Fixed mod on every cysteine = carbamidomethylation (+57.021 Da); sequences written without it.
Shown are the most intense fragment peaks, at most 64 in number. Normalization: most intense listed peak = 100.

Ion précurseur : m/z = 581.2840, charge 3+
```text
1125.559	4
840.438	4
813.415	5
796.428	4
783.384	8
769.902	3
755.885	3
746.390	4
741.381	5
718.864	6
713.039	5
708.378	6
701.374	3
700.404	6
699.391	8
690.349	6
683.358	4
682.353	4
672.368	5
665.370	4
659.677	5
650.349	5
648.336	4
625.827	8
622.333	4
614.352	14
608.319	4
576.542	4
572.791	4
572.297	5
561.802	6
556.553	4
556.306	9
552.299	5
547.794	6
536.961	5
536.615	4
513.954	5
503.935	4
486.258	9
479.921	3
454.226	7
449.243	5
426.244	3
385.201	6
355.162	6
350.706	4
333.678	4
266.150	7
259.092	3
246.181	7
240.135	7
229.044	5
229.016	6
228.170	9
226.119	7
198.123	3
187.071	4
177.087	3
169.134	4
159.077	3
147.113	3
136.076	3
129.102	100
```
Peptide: KEDLRPSAPQQEGEAS
Probability correct: 90%
Mods: none
Calculated mass: 1740.8279 Da
Explained intensity: 16%
Bond coverage: 7 of 15
Protein: Gamma-synuclein (SNCG, O76070)
Protein's organism: Homo sapiens
Neutral mass: 1740.830 Da
Residues the ladder does not order: K1-L4, R5-A8, P9-Q10, A15-S16
Interpreted peaks: 159.077 (y2-H2O), 177.087 (y2), 240.135 (b2-H2O), 355.162 (b3-H2O), 449.243 (b8 2+), 486.258 (b4), 561.802 (b10 2+), 625.827 (b11 2+), 690.349 (b12 2+), 718.864 (b13 2+), 783.384 (b14 2+)

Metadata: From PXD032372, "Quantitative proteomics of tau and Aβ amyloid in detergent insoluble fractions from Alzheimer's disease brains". Sample: Homo sapiens. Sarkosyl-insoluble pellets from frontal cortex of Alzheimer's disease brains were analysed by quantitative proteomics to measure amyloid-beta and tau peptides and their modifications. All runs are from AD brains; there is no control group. Cleavage enzyme: Lys-N. Instrument: Orbitrap Eclipse; fragmentation: HCD.